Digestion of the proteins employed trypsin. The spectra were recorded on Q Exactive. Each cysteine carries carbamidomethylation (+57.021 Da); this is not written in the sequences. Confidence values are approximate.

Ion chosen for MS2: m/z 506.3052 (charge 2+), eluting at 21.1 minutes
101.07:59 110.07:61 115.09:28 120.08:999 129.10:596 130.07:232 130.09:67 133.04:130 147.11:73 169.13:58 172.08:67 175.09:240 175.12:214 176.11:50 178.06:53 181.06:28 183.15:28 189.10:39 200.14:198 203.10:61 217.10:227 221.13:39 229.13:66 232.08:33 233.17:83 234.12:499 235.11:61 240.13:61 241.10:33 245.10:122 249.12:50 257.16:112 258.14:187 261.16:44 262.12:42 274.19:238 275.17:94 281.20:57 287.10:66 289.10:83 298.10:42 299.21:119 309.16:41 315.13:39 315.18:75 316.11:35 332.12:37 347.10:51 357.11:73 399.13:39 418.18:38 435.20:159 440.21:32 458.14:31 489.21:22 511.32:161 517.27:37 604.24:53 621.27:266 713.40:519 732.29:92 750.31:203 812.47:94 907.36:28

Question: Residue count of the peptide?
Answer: Number of residues: 9.

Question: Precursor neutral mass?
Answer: 1010.596 Da, calculated as (m/z − 1.00728) × 2.

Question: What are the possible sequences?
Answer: AKVPVQDVR, 0.95

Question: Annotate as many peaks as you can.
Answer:
- 101.07: immonium Q
- 175.12: y(1)
- 200.14: b(2)
- 257.16: y(2)-17
- 274.19: y(2)
- 281.20: b(3)-18
- 299.21: b(3)
- 440.21: int. PVQD
- 517.27: y(4)
- 713.40: y(6)
- 812.47: y(7)

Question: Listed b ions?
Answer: b2 and b3.

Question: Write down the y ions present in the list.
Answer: y1, y2, y4, y6 and y7.

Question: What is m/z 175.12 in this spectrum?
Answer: The identity of the m/z 175.12 peak is y(1): the last residue (R), charge 1+.

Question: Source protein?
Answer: Bifunctional purine biosynthesis protein PurH (purH, A0A0B7GX43, Treponema phagedenis), residues 41 to 49.